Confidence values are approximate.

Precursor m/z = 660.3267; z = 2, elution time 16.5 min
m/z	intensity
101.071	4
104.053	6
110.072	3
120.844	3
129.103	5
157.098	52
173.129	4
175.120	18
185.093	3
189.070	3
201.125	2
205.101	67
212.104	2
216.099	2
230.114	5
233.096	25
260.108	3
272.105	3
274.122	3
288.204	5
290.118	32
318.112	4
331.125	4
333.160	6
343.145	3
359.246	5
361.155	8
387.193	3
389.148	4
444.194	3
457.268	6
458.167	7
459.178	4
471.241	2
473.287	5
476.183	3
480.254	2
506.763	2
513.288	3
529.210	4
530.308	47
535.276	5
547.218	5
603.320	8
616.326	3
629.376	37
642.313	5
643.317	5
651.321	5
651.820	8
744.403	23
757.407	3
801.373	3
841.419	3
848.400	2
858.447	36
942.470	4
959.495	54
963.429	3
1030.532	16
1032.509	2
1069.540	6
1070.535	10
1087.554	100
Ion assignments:
175.120: y1 +R
288.204: y2 +I
359.246: y3 +A
473.287: y4 +N
530.308: y5 +G
629.376: y6 +V
744.403: y7 +D
858.447: y8 +N
959.495: y9 +T
480.254: y9++
1030.532: y10 +A
1087.554: y11 +G
233.096: b2 +TM
290.118: b3 +G
361.155: b4 +A
841.419: y8-NH3
942.470: y9-NH3
471.241: y9-H2O++
506.763: y10-H2O++
1069.540: y11-H2O
1070.535: y11-NH3
535.276: y11-H2O++
272.105: b3-H2O
343.145: b4-H2O
444.194: b5-H2O
205.101: a2
333.160: a4
651.321: precursor-H2O++
129.103: internal VG-CO
157.098: internal VG
189.070: internal MG
212.104: internal GAT-H2O
216.099: internal TN
230.114: internal GAT
260.108: internal MGA
331.125: internal TND
104.053: imm(M)
ID: TMGATNDVGNAIR (firm)
Monoisotopic mass: 1318.6299 Da
Explained intensity: 85%
Bond coverage: 11 of 12
Protein match: Methyl-accepting chemotaxis protein (DVU_2295, Q729Q4)
Residues: 655-667
Observed mass: 1318.639 Da

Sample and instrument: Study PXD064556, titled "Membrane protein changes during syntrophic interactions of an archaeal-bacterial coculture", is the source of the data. The study's record names Nitratidesulfovibrio vulgaris str. Hildenborough and Methanococcus maripaludis S2. Conditions of this sample: material: whole cells; medium: CCMA medium, anaerobic, 37 °C; time: stationary phase. The proteins were cleaved with trypsin. Instrument: Orbitrap Exploris 480 (fragmentation by HCD).